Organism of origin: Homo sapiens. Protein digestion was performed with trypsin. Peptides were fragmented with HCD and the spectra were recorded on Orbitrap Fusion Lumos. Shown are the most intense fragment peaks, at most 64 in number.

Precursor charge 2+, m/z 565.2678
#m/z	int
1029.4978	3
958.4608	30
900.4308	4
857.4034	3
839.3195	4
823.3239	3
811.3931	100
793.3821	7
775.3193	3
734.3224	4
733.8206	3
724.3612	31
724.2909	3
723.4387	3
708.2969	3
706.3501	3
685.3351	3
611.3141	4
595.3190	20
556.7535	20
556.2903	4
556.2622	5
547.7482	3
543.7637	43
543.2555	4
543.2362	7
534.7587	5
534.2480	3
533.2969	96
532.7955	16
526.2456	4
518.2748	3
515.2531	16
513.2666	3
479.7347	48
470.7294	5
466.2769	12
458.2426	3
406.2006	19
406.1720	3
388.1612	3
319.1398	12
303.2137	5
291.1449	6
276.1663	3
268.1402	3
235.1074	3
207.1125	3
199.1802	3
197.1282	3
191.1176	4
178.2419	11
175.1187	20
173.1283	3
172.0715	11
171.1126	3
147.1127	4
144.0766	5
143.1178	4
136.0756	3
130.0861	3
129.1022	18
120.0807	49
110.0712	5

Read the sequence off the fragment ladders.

Charge 2+ and m/z 565.2678 put the neutral mass of the precursor at 1128.521 Da.

y series, C-terminal residue first, counted from water plus a proton (19.018):
y1 175.1187: +156.1009 = R
y2 303.2137: +128.0950 = K
y3 466.2769: +163.0632 = Y
y4 595.3190: +129.0421 = E
y5 724.3612: +129.0422 = E
y6 811.3931: +87.0319 = S
y7 958.4608: +147.0677 = F
y8 1029.4978: +71.0370 = A
The whole peptide (MH+) lies 100.03 above the last y ion, matching G with the terminal +43.01

The b ladder begins at 1.007 (a proton) and is read from the N-terminus:
b2 172.0715: +171.0642 = a gap consistent with G + N
b3 319.1398: +147.0683 = F
b4 406.1720: +87.0322 = S

Peptide match (carb)-GAFSEEYKR; calc. mass 1128.520 Da.

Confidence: high
Peaks accounted for: y1 = 175.1187, y2 = 303.2137, y3 = 466.2769, y4 = 595.3190, y5 = 724.3612, y6 = 811.3931, y6²⁺ = 406.2006, y7 = 958.4608, y7²⁺ = 479.7347, y8 = 1029.4978, y8²⁺ = 515.2531, b2 = 172.0715, b3 = 319.1398, b4 = 406.1720, y5-H2O = 706.3501, y6-H2O = 793.3821, y7-H2O²⁺ = 470.7294, b4-H2O = 388.1612, a2 = 144.0766, a3 = 291.1449, precursor-H2O²⁺ = 556.2622, precursor-NH3²⁺ = 556.7535, FS-CO internal = 207.1125, FS internal = 235.1074, imm F = 120.0807, imm Y = 136.0756